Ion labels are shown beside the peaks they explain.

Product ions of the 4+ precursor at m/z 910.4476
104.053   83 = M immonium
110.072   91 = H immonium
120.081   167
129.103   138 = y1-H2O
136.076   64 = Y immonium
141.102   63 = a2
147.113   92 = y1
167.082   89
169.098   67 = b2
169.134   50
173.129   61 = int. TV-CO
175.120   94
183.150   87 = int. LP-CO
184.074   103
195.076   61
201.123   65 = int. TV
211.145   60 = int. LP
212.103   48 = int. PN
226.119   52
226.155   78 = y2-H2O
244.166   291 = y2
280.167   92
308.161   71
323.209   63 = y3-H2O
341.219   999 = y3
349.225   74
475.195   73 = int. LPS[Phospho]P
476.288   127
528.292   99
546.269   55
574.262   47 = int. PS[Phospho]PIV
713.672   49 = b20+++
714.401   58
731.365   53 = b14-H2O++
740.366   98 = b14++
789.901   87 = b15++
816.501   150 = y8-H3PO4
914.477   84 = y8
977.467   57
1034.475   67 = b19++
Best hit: APNKPEGHYGIDTVVEDMNATSIATLPS[Phospho]PIVPPK
How sure: probable, 90%
Mods: phosphorylation on S28
Chemical formula: C158H253N40O54PS
Monoisotopic mass: 3637.7739 Da
Precursor error: -3.5 ppm
Intensity explained: 71%
Backbone bonds with an ion: 9 of 33
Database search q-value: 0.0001
Protein: phosphoserine phosphatase (NCU02004, Q7SFM8)
Protein's organism: Neurospora crassa
Precursor neutral mass: 3637.761 Da

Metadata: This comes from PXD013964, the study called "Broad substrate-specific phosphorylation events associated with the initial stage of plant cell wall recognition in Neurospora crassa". The sample was sourced from Neurospora crassa. The study asks how Neurospora crassa changes protein phosphorylation in the first minutes after sensing plant cell wall-related sugars. Sucrose-grown wild-type mycelium was starved briefly, then shifted for 2 min to D-galacturonic acid plus L-rhamnose, D-glucose, D-xylose, cellobiose or glucomannodextrins, or kept for 1 h without carbon, with 4 biological replicates. Global proteome and IMAC-enriched phosphoproteome were measured label-free. The sample: strain: FGSC 2489; genotype: wild type; medium: Vogel's salts, pre-grown on 2% sucrose; treatment: D-xylose; dose: 2 mM; time: 2 minute; extract: IMAC phosphopeptide enrichment. Enzymatic digestion was performed using trypsin. Tandem mass spectra were obtained on Q Exactive.